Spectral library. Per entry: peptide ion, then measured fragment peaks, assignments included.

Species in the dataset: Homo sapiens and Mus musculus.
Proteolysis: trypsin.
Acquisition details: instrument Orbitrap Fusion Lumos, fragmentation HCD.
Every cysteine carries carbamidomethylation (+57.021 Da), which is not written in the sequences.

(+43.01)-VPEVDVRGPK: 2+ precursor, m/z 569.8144
147.113 [31] <y1>
178.053 [12]
178.277 [21]
181.061 [13]
183.149 [11]
199.071 [19]
199.108 [28] <int(PE-CO)>
207.113 [51]
217.082 [11]
227.066 [28]
227.103 [73] <int(PE)>
245.077 [17]
280.050 [19]
326.172 [24] <int(PEV)>
356.109 [11]
357.250 [108]
385.730 [15] <y7++>
434.730 [14]
441.198 [26] <int(PEVD)>
450.252 [17] <y8++>
471.136 [38]
480.767 [15]
488.290 [40]
489.773 [21] <y9-H2O++>
490.266 [14] <y9-NH3++>
498.778 [999] <y9++>
548.312 [196]
556.357 [63] <y5>
561.301 [96] <precursor-NH3++>
606.204 [10]
651.354 [34]
671.384 [78] <y6>
732.377 [18]
766.380 [47]
770.452 [113] <y7>
803.416 [17]
877.412 [18]
895.423 [29]
899.494 [88] <y8>
904.462 [43]
996.546 [80] <y9>
1010.451 [13]
Est. probability: 0.85